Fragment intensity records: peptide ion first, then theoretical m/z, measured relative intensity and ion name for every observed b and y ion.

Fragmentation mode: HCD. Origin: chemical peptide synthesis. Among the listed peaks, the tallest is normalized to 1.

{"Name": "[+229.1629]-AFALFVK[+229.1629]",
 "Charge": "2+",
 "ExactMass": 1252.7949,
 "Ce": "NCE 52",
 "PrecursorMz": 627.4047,
 "moz": [301.207, 448.276, 519.313, 376.276, 632.397, 475.344, 622.413, 779.465, 735.497],
 "h": [1.000, 0.840, 0.700, 0.290, 0.190, 0.120, 0.040, 0.020, 0.010],
 "ann": ["b1", "b2", "b3", "y1", "b4", "y2", "y3", "b5", "y4"]}

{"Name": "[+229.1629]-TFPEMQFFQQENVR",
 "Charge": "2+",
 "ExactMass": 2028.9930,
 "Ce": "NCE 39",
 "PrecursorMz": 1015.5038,
 "moz": [331.218, 478.286, 175.119, 1552.721, 704.382, 388.230, 963.481, 1326.626, 835.422, 920.458, 1067.527, 1110.549, 1195.585, 274.187, 645.331, 773.390, 517.273, 1257.618, 1699.790, 1455.669, 575.339, 1385.676],
 "h": [1.000, 0.560, 0.290, 0.290, 0.260, 0.220, 0.210, 0.130, 0.120, 0.120, 0.120, 0.110, 0.100, 0.080, 0.080, 0.070, 0.060, 0.050, 0.050, 0.040, 0.020, 0.020],
 "ann": ["b1", "b2", "y1", "y12", "b4", "y3", "b6", "y10", "b5", "y7", "y8", "b7", "y9", "y2", "y5", "y6", "y4", "b8", "y13", "y11", "b3", "b9"]}

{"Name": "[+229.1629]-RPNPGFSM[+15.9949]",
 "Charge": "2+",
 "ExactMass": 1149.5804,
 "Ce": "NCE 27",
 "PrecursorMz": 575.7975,
 "moz": [493.274, 554.228, 253.085, 386.271, 449.758, 597.367, 898.510, 166.053, 765.324, 376.224, 751.441, 985.542, 400.154],
 "h": [1.000, 0.820, 0.650, 0.610, 0.530, 0.430, 0.330, 0.300, 0.240, 0.230, 0.110, 0.110, 0.080],
 "ann": ["b7++", "y5", "y2", "b1", "b6++", "b3", "b6", "y1", "y7", "b5++", "b5", "b7", "y3"]}

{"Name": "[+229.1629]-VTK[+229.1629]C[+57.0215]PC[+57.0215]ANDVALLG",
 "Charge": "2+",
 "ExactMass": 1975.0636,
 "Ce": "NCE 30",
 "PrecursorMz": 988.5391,
 "moz": [837.939, 894.481, 752.886, 802.420, 951.023, 695.373, 329.239, 638.351, 189.123, 787.544, 947.575, 824.423, 1275.695, 1504.765, 1603.834],
 "h": [1.000, 0.760, 0.560, 0.440, 0.250, 0.050, 0.030, 0.030, 0.020, 0.020, 0.020, 0.010, 0.010, 0.010, 0.010],
 "ann": ["b11++", "b12++", "b9++", "b10++", "b13++", "b8++", "b1", "b7++", "y2", "b3", "b4", "y13++", "b7", "b9", "b10"]}

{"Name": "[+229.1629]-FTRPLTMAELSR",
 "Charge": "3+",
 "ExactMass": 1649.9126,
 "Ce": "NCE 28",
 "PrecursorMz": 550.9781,
 "moz": [638.850, 317.697, 738.908, 695.392, 175.119, 375.235, 575.315, 706.355, 807.403, 1017.540, 509.273, 504.278, 574.328, 473.290, 538.810, 422.766, 262.151],
 "h": [1.000, 0.630, 0.570, 0.450, 0.420, 0.410, 0.330, 0.260, 0.210, 0.210, 0.130, 0.120, 0.090, 0.080, 0.080, 0.070, 0.050],
 "ann": ["b9++", "b3++", "b11++", "b10++", "y1", "y3", "y5", "y6", "y7", "y9", "y9++", "y4", "b8++", "b6++", "b7++", "b5++", "y2"]}

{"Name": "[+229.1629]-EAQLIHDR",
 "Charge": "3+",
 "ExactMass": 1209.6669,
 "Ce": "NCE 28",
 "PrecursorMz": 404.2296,
 "moz": [558.308, 427.205, 175.119, 540.289, 430.250, 671.393, 214.106, 359.213, 290.146, 653.373, 270.648, 784.477, 327.190, 852.469],
 "h": [1.000, 0.880, 0.510, 0.440, 0.430, 0.400, 0.310, 0.190, 0.180, 0.150, 0.080, 0.040, 0.020, 0.020],
 "ann": ["b3", "y3", "y1", "y4", "b2", "b4", "y3++", "b1", "y2", "y5", "y4++", "b5", "y5++", "y7"]}

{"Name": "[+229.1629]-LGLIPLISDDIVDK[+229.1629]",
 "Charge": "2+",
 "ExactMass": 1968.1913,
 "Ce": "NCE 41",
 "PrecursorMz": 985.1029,
 "moz": [513.360, 400.276, 376.276, 626.444, 343.254, 491.303, 590.371, 703.455, 1343.762, 818.482, 836.581, 1020.541, 723.497, 933.509, 1133.625, 1266.751, 949.665],
 "h": [1.000, 0.640, 0.520, 0.370, 0.170, 0.160, 0.130, 0.110, 0.080, 0.070, 0.060, 0.060, 0.020, 0.020, 0.020, 0.020, 0.010],
 "ann": ["b3", "b2", "y1", "b4", "b1", "y2", "y3", "y4", "y10", "y5", "b6", "y7", "b5", "y6", "y8", "b10", "b7"]}

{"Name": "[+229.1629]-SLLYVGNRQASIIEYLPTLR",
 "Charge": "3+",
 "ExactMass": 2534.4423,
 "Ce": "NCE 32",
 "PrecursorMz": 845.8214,
 "moz": [887.507, 969.038, 566.837, 175.119, 762.451, 1025.580, 1004.578, 543.370, 706.434, 486.303, 805.502, 822.985, 1053.589, 766.443, 891.493, 317.202, 865.981, 997.047, 1110.131, 430.286, 915.515, 1204.694, 709.901, 666.385, 1124.631, 630.867, 837.470, 780.449, 1275.731, 599.388],
 "h": [1.000, 0.660, 0.650, 0.590, 0.590, 0.550, 0.390, 0.320, 0.320, 0.310, 0.300, 0.300, 0.290, 0.280, 0.280, 0.270, 0.270, 0.270, 0.270, 0.240, 0.220, 0.160, 0.150, 0.130, 0.130, 0.120, 0.110, 0.100, 0.090, 0.080],
 "ann": ["b14++", "b15++", "b8++", "y1", "y6", "b16++", "y8", "b3", "b4", "y4", "b5", "b13++", "y18++", "b12++", "y7", "b1", "y15++", "y17++", "y19++", "b2", "y16++", "y10", "b11++", "b10++", "b18++", "b9++", "y14++", "y13++", "y11", "y5"]}

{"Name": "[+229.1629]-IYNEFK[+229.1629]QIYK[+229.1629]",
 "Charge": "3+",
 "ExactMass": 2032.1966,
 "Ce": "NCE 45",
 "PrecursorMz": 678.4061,
 "moz": [343.254, 539.339, 376.276, 749.403, 620.361, 506.318, 652.423, 896.472, 780.482, 691.398, 627.368, 764.450, 642.908, 845.982, 1137.740, 569.373, 1253.729, 707.429, 1381.788],
 "h": [1.000, 0.840, 0.640, 0.640, 0.450, 0.420, 0.370, 0.330, 0.290, 0.180, 0.170, 0.080, 0.050, 0.050, 0.040, 0.030, 0.030, 0.020, 0.020],
 "ann": ["b1", "y2", "y1", "b4", "b3", "b2", "y3", "b5", "y4", "b7++", "b6++", "y8++", "y6++", "y9++", "y5", "y5++", "b6", "y7++", "b7"]}

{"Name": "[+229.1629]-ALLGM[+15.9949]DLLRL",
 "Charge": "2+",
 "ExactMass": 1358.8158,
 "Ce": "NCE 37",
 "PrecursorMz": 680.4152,
 "moz": [514.371, 301.207, 414.291, 527.375, 846.459, 401.287, 584.397, 614.868, 629.398, 959.543, 288.203, 833.455, 946.539, 1059.623, 1072.627, 132.102],
 "h": [1.000, 0.535, 0.495, 0.414, 0.344, 0.273, 0.192, 0.151, 0.131, 0.111, 0.071, 0.071, 0.071, 0.051, 0.040, 0.010],
 "ann": ["y4", "b1", "b2", "b3", "b6", "y3", "b4", "b9++", "y5", "b7", "y2", "y7", "y8", "y9", "b8", "y1"]}

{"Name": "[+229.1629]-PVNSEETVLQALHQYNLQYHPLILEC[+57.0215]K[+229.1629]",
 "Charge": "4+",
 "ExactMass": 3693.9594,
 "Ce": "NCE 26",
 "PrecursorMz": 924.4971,
 "moz": [865.445, 1101.654, 551.331, 778.433, 888.478],
 "h": [1.000, 1.000, 0.500, 0.500, 0.500],
 "ann": ["b20+++", "y7", "y7++", "y4", "b14++"]}

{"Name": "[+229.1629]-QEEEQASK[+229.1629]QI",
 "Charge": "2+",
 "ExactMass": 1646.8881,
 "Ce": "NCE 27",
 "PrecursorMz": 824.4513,
 "moz": [758.904, 694.875, 487.271, 358.229, 616.314, 944.452, 1032.589, 745.357, 775.488, 873.415, 903.546, 1290.674, 704.450, 1161.631, 617.418, 1031.484],
 "h": [1.000, 0.710, 0.320, 0.300, 0.280, 0.270, 0.240, 0.220, 0.220, 0.220, 0.210, 0.210, 0.200, 0.170, 0.130, 0.120],
 "ann": ["b9++", "b8++", "b2", "b1", "b3", "b6", "y7", "b4", "y5", "b5", "y6", "y9", "y4", "y8", "y3", "b7"]}